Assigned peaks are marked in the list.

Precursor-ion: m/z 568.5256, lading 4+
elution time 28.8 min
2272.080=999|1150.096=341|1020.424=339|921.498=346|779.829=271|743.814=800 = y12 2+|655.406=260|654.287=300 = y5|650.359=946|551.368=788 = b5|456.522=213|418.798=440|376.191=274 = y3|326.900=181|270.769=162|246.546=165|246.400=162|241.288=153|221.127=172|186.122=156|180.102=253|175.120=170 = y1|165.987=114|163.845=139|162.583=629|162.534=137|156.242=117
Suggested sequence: RPLLAYAC[Carbamidomethyl]DDKEGKYDSNR
ID confidence: high
Mods: carbamidomethylation on C8
Precursor mass error: -0.7 ppm
Explained intensity: 26%
Bond coverage: 5 of 18
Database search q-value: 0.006
Protein match: THO complex subunit 3 (thoc3, A0A6P6QUW6)
Precursor neutral mass: 2270.073 Da
Order not shown by the fragments: R1-A5, Y6-A7, C8-K14, Y15-D16, S17-N18

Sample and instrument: Source species: Carassius carassius. Sample conditions: material: brain; extract: phosphopeptides (TiO2 enrichment). The protein sample was treated with trypsin for digestion. Recorded on Q Exactive.